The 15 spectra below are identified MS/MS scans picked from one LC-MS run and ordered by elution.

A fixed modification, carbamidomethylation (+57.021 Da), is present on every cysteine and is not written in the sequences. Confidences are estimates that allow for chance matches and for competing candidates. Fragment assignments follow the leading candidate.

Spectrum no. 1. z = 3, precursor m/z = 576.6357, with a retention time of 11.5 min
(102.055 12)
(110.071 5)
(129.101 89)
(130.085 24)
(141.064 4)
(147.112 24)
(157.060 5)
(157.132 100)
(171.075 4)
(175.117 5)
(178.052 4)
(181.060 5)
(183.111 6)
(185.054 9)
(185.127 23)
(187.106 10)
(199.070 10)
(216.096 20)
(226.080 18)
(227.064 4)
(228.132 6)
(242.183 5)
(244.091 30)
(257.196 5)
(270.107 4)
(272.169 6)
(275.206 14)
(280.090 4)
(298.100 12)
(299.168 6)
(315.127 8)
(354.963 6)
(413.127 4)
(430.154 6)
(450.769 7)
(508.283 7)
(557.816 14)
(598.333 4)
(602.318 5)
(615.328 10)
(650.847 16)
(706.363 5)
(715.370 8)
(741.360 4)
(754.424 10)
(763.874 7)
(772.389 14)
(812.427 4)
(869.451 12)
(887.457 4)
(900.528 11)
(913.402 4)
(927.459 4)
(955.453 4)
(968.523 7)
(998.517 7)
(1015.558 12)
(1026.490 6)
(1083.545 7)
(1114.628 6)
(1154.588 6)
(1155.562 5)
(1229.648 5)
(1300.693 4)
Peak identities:
  157.132 a(2)
  129.101 y(1)-H2O
  244.091 int. NE
  130.085 y(1)-NH3
  147.112 y(1)
  185.127 b(2)
  216.096 int. NE-CO
  226.080 int. NE-H2O
  650.847 y(12)(2+)
  772.389 y(14)(2+)
  275.206 y(2)
  557.816 y(10)(2+)
  1015.558 y(9)
  102.055 immonium E
  900.528 y(8)
  615.328 y(11)(2+)
  715.370 y(13)(2+)
  315.127 int. NEA
  763.874 y(14)-NH3(2+)
  508.283 y(9)(2+)
  450.769 y(8)(2+)
  430.154 int. NEAD
  299.168 b(3)
  228.132 int. LN
  1114.628 y(10)
  1229.648 y(11)
  242.183 int. LK
  257.196 y(2)-H2O
  706.363 y(13)-H2O(2+)
  1300.693 y(12)
Interpretation: ALNEADVDNNRGALKK 99%

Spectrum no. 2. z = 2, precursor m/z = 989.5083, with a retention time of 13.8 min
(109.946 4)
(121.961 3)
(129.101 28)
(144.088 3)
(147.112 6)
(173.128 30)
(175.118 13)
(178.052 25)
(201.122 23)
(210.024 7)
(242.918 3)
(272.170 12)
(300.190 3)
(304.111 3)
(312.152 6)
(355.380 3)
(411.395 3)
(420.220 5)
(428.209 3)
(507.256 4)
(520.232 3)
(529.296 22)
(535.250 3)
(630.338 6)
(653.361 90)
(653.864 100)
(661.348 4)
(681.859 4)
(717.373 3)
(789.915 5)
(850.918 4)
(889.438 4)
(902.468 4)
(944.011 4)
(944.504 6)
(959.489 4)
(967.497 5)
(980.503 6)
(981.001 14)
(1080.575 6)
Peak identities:
  173.128 a(2)
  129.101 y(1)-H2O
  201.122 b(2)
  981.001 precursor-NH3(2+)
  980.503 precursor-H2O(2+)
  147.112 y(1)
  420.220 y(3)
  507.256 y(4)
  300.190 b(3)
Interpretation: TVVSGTPKRVNACTSCIK 90%

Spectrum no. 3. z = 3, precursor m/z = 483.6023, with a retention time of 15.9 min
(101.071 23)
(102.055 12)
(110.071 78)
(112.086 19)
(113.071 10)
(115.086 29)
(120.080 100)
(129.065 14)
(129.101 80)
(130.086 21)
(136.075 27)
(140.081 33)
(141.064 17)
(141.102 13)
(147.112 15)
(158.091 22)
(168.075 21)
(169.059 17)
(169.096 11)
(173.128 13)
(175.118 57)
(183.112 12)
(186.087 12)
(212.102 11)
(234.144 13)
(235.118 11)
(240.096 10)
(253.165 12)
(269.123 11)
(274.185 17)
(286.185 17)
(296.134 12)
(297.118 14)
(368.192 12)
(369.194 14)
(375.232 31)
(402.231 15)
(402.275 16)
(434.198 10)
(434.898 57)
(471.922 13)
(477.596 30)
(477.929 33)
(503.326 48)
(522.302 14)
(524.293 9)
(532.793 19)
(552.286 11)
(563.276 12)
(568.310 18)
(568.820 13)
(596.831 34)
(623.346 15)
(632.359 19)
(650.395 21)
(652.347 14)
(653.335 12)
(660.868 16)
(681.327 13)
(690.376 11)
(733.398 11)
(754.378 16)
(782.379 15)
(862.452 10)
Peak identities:
  120.080 immonium F
  129.101 y(1)-H2O
  503.326 y(4)
  477.929 precursor-NH3(3+)
  477.596 precursor-H2O(3+)
  101.071 a(1)
  158.091 a(2)
  650.395 y(5)
  168.075 b(2)-H2O
  130.086 y(1)-NH3
  632.359 y(11)(2+)
  112.086 immonium R-NH3
  169.059 b(2)-NH3
  286.185 y(2)-NH3
  402.275 y(3)
  660.868 y(12)(2+)
  782.379 b(8)-NH3
  147.112 y(1)
  623.346 y(11)-H2O(2+)
  297.118 b(4)-NH3
  681.327 b(7)-NH3
  296.134 b(4)-H2O
  186.087 b(2)
  102.055 immonium E
  552.286 b(6)-NH3
  240.096 b(3)-NH3
Interpretation: QGAGVRETFTVRK 99%

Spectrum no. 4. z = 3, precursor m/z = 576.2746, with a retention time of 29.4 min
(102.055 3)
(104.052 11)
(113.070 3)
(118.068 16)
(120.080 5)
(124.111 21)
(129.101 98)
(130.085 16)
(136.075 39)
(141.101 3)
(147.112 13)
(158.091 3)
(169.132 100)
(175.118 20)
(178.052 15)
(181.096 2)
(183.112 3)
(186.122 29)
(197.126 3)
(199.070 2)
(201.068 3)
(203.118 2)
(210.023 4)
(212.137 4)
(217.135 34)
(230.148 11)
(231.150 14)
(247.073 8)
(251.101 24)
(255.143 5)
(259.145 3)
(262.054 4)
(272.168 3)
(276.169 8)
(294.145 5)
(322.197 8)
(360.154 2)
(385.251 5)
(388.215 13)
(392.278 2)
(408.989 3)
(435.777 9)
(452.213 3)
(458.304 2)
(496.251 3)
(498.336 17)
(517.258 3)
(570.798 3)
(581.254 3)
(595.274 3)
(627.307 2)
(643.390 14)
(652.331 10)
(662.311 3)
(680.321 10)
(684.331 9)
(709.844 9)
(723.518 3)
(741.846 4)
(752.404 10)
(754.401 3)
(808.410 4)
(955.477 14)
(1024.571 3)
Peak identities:
  129.101 y(1)-H2O
  136.075 immonium Y
  217.135 a(2)
  130.085 y(1)-NH3
  955.477 y(8)-CH4SO
  388.215 y(4)-CH4SO
  147.112 y(1)
  230.148 y(2)-CH4SO
  104.052 immonium M
  680.321 y(6)-CH4SO
  652.331 y(11)-CH4SO(2+)
  709.844 y(12)-CH4SO(2+)
  684.331 y(11)(2+)
  294.145 y(2)
  120.080 immonium F
  741.846 y(12)(2+)
  808.410 y(7)-CH4SO
  102.055 immonium E
  517.258 y(5)-CH4SO
  496.251 int. YGKF
  452.213 y(4)
  581.254 y(5)
  360.154 b(3)
Interpretation: LMDYGKFKYESAM(ox)K 90%

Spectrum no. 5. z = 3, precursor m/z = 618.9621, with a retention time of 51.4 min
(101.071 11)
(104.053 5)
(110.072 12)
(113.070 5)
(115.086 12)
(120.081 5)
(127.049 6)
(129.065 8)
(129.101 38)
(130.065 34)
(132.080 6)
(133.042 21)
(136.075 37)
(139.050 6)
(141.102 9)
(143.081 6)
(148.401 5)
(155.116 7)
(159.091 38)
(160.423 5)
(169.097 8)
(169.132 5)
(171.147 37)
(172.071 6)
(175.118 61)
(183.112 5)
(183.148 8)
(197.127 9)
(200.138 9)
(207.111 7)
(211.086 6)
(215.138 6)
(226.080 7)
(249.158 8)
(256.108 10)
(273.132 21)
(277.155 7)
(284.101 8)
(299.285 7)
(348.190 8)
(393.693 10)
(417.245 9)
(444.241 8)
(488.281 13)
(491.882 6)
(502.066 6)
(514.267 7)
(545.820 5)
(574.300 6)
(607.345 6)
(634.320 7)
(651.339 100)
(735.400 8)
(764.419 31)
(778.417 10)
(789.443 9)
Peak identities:
  651.339 y(5)
  175.118 y(1)
  136.075 immonium Y
  171.147 a(2)
  764.419 y(6)
  133.042 immonium C(cam)
  488.281 y(4)
  101.071 immonium Q
  417.245 y(3)
  348.190 int. IYA
  634.320 y(5)-NH3
  104.053 immonium M
Interpretation: VVCGGTSMGNQIYALER 90%

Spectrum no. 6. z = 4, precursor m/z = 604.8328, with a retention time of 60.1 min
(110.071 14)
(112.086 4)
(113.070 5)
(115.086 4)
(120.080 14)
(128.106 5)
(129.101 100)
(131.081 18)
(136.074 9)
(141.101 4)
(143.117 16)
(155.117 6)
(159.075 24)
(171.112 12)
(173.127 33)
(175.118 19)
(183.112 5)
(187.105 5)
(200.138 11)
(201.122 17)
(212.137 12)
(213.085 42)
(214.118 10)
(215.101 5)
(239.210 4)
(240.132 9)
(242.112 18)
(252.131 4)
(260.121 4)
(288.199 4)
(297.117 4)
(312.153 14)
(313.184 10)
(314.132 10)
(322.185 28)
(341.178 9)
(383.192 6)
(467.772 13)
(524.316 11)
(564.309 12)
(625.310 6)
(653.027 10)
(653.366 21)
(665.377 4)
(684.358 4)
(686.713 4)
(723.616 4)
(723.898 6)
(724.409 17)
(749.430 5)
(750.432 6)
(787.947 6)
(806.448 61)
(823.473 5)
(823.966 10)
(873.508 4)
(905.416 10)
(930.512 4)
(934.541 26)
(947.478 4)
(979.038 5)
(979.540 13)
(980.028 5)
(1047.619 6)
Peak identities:
  806.448 y(7)
  322.185 y(2)
  934.541 y(8)
  159.075 b(2)
  653.366 y(18)(3+) 13C
  175.118 y(1)
  131.081 a(2)
  242.112 b(3)-H2O
  312.153 int. PDV
  120.080 immonium F
  467.772 y(8)(2+)
  564.309 y(4)
  524.316 y(9)(2+)
  653.027 y(18)(3+)
  314.132 int. TPD
  341.178 b(4)-H2O
  383.192 int. PDVA
  787.947 y(14)(2+)
  1047.619 y(9)
  723.898 y(13)(2+)
  749.430 y(6)
  823.473 y(15)(2+)
  979.038 y(18)(2+)
  112.086 immonium R-NH3
  260.121 b(3)
  686.713 y(19)(3+)
  930.512 y(17)(2+)
Interpretation: TGTVTPDVAKAVNDIKGGKIEFR 99%

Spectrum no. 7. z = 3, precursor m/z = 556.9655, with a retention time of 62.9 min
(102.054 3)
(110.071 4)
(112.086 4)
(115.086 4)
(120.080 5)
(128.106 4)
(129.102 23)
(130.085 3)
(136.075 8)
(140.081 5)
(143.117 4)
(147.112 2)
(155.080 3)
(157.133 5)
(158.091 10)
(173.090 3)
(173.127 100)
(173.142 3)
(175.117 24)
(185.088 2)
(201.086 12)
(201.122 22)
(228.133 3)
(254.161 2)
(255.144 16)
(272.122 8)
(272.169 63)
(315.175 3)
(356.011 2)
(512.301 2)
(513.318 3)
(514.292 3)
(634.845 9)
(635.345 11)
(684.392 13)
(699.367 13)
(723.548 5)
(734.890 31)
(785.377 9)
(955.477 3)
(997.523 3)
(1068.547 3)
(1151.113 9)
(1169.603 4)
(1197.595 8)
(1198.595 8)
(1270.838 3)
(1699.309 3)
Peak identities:
  173.127 a(2)
  272.169 y(2)
  734.890 y(13)(2+)
  175.117 y(1)
  201.122 b(2)
  255.144 y(2)-NH3
  684.392 y(6)
  699.367 b(13)(2+)
  201.086 int. AE
  635.345 b(12)(2+) 13C
  158.091 y(1)-NH3
  634.845 b(12)(2+)
  272.122 int. AEA
  112.086 immonium R-NH3
  102.054 immonium E
  173.090 int. AE-CO
  514.292 y(4)
  254.161 y(2)-H2O
Interpretation: SLAEAIREDGLLEPR 90%

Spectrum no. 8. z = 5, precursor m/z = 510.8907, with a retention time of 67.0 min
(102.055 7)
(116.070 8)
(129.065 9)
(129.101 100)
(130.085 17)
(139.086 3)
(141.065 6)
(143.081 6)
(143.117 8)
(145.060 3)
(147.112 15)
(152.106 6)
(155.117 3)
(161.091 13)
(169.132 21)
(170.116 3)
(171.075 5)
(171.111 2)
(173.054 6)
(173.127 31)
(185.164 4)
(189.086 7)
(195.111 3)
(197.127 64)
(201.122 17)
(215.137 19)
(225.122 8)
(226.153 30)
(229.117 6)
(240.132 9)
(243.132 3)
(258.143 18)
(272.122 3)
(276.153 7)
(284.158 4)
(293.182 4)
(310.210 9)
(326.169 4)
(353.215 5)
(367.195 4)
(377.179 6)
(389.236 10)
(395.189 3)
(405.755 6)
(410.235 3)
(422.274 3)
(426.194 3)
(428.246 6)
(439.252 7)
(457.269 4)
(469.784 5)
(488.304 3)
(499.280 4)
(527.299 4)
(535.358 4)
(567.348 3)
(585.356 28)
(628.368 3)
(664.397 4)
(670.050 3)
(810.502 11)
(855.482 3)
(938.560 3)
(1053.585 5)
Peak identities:
  129.101 y(1)-H2O
  585.356 y(5)
  215.137 a(2)
  258.143 y(2)-H2O
  130.085 y(1)-NH3
  147.112 y(1)
  810.502 y(7)
  389.236 y(3)
  310.210 int. PVL
  225.122 b(2)-H2O
  276.153 y(2)
  102.055 a(1)
  439.252 int. PVLE
  428.246 int. GLKE
  405.755 y(7)(2+)
  469.784 y(9)(2+)
  1053.585 y(10)
  326.169 b(3)-H2O
  664.397 int. PKPVLE
  527.299 y(10)(2+)
  535.358 int. PKPVL
  293.182 y(5)(2+)
  272.122 int. VDG
  243.132 b(2)
  488.304 y(4)
  938.560 y(9)
  567.348 y(5)-H2O
  422.274 int. PKPV
Interpretation: ELTSLGLKEAKDLVDGAPKPVLEK 90%

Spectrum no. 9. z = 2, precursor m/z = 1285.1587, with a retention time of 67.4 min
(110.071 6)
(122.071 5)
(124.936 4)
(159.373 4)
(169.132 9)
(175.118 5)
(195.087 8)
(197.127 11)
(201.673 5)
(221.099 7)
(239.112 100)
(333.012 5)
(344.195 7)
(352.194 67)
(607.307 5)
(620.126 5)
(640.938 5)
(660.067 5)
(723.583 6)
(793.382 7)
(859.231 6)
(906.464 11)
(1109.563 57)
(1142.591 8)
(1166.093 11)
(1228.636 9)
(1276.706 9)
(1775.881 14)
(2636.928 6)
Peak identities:
  239.112 b(2)
  352.194 b(3)
  1109.563 y(20)(2+)
  1775.881 y(16)
  197.127 int. PV
  906.464 y(8)
  1166.093 y(21)(2+)
  1228.636 y(11)
  169.132 int. PV-CO
  195.087 int. GH
  793.382 y(7)
  221.099 b(2)-H2O
  344.195 int. PVF
  110.071 immonium H
  607.307 y(5)
  175.118 y(1)
Interpretation: THIPVFVTESMVGHKLGEFSPTR 90%

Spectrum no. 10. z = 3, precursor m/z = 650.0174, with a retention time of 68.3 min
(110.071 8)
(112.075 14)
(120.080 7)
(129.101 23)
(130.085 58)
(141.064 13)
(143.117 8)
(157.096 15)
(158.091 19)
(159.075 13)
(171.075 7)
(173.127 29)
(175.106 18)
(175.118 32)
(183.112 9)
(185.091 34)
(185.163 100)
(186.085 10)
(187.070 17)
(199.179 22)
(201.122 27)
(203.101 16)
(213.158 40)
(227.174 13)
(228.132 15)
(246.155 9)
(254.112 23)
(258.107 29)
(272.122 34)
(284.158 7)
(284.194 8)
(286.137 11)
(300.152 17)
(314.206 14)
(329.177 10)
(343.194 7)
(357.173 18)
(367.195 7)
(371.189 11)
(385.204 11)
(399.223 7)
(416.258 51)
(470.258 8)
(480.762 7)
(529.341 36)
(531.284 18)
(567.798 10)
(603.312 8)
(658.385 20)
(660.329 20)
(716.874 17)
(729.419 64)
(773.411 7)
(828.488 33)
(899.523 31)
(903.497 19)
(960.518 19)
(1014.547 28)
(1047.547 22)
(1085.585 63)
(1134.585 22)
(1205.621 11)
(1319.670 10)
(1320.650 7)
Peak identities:
  416.258 y(4)
  185.091 b(2)-H2O
  272.122 b(3)-H2O
  175.118 y(1)
  1047.547 y(10)
  1134.585 y(11)
  660.329 y(13)(2+)
  960.518 y(9)
  903.497 y(8)
  158.091 y(1)-NH3
  175.106 a(2)
  357.173 int. DAGL
  531.284 y(5)
  716.874 y(14)(2+)
  203.101 b(2)
  314.206 int. SLL
  1205.621 y(12)
  385.204 b(4)-H2O
  1319.670 y(13)
  567.798 y(11)(2+)
  603.312 y(12)(2+)
  120.080 immonium F
  773.411 y(15)(2+)
  480.762 y(9)(2+)
Interpretation: TTSLLLNASSGPFKDAGLR 99%
Looks chimeric with: VIADAVAEGLIAR/2 at m/z 649.37, with b(2) 213.158, y(2) 246.155, b(3) 284.194, b(4) 399.223, b(5) 470.258, y(5) 529.341, y(6) 658.385, y(7) 729.419, y(8) 828.488, y(9) 899.523, y(10) 1014.547, y(11) 1085.585

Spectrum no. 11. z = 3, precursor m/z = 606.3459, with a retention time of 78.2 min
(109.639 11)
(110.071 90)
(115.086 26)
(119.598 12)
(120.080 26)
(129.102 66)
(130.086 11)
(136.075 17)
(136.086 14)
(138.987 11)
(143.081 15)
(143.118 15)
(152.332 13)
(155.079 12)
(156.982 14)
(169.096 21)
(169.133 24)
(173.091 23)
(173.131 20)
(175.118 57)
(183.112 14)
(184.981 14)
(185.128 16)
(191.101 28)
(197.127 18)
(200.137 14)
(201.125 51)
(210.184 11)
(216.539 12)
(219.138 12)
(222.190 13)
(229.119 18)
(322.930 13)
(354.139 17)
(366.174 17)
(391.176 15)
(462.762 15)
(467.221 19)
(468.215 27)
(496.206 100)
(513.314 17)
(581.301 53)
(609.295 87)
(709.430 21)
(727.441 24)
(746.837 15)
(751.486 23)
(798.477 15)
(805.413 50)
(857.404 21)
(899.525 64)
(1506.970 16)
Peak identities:
  110.071 immonium H
  609.295 b(6)
  899.525 y(9)
  581.301 a(6)
  805.413 b(8)
  191.101 y(2)
  115.086 a(2)
  727.441 y(7)
  169.133 int. PV-CO
  173.091 y(2)-H2O
  169.096 int. PA
  709.430 y(7)-H2O
  467.221 int. TDHL
  197.127 int. PV
  366.174 int. DHL
  354.139 int. TDH
  185.128 int. AL
  798.477 y(8)
  143.081 b(2)
Interpretation: AATDHLPVLTALRVPATA 90%

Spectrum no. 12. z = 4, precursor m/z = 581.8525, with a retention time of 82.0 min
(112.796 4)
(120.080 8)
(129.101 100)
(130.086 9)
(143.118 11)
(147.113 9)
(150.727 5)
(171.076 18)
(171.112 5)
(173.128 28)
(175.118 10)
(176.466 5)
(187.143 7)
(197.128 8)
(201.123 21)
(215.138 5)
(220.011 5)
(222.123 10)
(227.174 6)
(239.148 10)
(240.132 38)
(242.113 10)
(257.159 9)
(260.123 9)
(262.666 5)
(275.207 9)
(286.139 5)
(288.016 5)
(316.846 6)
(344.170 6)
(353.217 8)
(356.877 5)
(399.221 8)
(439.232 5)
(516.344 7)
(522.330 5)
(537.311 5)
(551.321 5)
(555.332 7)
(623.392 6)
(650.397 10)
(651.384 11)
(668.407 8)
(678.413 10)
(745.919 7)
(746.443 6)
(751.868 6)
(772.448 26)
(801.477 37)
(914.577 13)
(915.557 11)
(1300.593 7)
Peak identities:
  129.101 y(1)-H2O
  240.132 b(2)-NH3
  801.477 y(7)
  772.448 y(14)(2+)
  914.577 y(8)
  651.384 b(6)-NH3
  650.397 b(6)-H2O
  242.113 int. STA-H2O
  678.413 y(12)(2+)
  239.148 b(2)-H2O
  257.159 b(2)
  260.123 int. STA
  147.113 y(1)
  275.207 y(2)
  130.086 y(1)-NH3
  120.080 b(2)-H2O(2+)
  668.407 b(6)
  399.221 int. IGLD
  516.344 y(4)
  555.332 b(5)
  286.139 int. GLD
  537.311 b(5)-H2O
  439.232 b(4)-NH3
Interpretation: QKQAVLISTALEKIGLDIQKK 99%

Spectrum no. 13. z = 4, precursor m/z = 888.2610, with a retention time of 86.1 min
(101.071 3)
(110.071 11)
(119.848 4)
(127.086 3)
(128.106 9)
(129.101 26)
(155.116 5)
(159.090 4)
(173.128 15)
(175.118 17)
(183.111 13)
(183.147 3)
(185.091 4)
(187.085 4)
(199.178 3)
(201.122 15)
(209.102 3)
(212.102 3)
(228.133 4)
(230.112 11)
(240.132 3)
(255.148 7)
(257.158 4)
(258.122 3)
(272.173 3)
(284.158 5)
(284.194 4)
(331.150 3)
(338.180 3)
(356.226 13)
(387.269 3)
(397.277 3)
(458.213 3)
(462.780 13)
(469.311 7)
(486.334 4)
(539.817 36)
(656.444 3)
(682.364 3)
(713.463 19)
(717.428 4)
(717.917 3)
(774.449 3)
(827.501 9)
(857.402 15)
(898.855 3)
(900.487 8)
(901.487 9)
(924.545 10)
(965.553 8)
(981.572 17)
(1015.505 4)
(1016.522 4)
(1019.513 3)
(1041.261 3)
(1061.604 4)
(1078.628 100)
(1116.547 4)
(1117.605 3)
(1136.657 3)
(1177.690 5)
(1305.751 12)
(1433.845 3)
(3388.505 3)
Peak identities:
  1078.628 y(11)
  539.817 y(11)(2+)
  713.463 y(7)
  981.572 y(10)
  175.118 y(1)
  173.128 a(2)
  201.122 b(2)
  462.780 y(9)(2+)
  356.226 int. KGAV
  183.111 b(2)-H2O
  1305.751 y(14)
  230.112 int. TQ
  110.071 immonium H
  924.545 y(9)
  827.501 y(8)
  469.311 y(4)-NH3
  284.158 b(3)-H2O
  1177.690 y(12)
  257.158 y(2)-NH3
  486.334 y(4)
  228.133 int. NL
  717.428 y(15)(2+)
  1061.604 y(11)-NH3
  284.194 int. GLL
  387.269 y(3)
  209.102 int. HA
  1433.845 y(15)
  397.277 int. GLLL
  212.102 int. PN
  656.444 y(6)
  101.071 immonium Q
  338.180 int. TVH
Interpretation: VTTQNLTVHAVDAEKGLLLIKGAVPGPNGGLVLVR 90%

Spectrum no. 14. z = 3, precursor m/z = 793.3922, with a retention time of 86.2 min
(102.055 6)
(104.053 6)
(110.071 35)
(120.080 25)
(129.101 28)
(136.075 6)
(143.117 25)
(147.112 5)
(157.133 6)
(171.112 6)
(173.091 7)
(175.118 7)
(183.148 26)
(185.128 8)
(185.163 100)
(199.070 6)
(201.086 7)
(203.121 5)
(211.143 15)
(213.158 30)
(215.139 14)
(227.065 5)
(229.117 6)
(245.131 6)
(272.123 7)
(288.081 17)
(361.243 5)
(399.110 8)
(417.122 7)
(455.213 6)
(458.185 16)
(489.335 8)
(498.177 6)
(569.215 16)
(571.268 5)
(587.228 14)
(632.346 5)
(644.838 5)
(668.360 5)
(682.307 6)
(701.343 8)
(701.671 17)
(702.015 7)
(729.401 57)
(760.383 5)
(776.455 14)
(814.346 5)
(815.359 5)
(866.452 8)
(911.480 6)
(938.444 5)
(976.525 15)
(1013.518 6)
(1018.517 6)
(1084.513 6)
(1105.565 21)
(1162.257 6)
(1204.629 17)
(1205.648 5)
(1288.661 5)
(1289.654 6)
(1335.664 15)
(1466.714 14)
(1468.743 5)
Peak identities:
  185.163 a(2)
  213.158 b(2)
  129.101 y(1)-H2O
  1105.565 y(10)
  1204.629 y(11)
  288.081 int. DGD
  1335.664 y(12)
  976.525 y(9)
  1466.714 y(13)
  776.455 y(7)
  866.452 y(16)-H2O(2+)
  489.335 y(4)
  417.122 int. EDGD
  272.123 int. GDV
  104.053 immonium M
  102.055 immonium E
  147.112 y(1)
  361.243 y(3)
Interpretation: VLEDGDVAIMMVEAEATDKTIK 90%

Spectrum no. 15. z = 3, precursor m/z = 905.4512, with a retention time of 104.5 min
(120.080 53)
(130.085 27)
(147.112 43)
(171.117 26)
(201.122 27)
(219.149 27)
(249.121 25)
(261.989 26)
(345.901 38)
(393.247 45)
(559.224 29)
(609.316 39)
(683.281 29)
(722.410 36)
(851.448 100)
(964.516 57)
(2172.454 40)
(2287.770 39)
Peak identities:
  851.448 y(7)
  964.516 y(8)
  120.080 immonium F
  393.247 y(3)
  147.112 y(1)
  609.316 y(5)
  722.410 y(6)
  559.224 b(5)
  201.122 b(2)
  130.085 y(1)-NH3
Interpretation: LSQDDLLAQFEEM(ox)TLIELSEFVK 90%

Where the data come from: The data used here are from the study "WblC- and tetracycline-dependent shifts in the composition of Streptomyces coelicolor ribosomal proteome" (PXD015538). organism=Streptomyces coelicolor A3(2). Sample details: strain: A3(2); material: 70S ribosome fraction; genotype: wild type; treatment: untreated. Enzyme: trypsin. The instrument was Q Exactive, and the fragmentation method was HCD.